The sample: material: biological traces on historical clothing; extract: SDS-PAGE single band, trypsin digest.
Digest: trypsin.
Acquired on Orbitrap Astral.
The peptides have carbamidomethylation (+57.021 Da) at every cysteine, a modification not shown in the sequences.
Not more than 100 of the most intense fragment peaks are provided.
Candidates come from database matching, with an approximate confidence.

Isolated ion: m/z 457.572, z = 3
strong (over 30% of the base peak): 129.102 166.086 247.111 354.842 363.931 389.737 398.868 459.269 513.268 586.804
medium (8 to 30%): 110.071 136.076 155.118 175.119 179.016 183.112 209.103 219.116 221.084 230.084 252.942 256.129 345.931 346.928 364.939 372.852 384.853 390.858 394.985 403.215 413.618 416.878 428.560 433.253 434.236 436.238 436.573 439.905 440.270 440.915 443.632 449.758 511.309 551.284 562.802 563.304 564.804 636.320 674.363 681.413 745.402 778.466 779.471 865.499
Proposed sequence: VM[+15.9949]VCSPGLAHKR [99%]
Modifications: oxidation on M2 | Chemical formula: C57H99N19O16S2 | Explained intensity: 29% | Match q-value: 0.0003 | Observed mass: 1369.694 Da
Peak assignments:
ion	m/z
y1	175.12
y3	440.27
y4	511.31
y6	681.41
y7	778.47
y7(2+)	389.74
y8	865.50
y8(2+)	433.25
y9(2+)	513.27
y10(2+)	562.80
y11(2+)	636.32
b2	247.11
b2-CH4SO	183.11
a2	219.12
precursor-CH4SO(3+)	436.24
immonium H	110.07
precursor-CH4SO(3+) isotope	436.57
y10(2+) isotope	563.30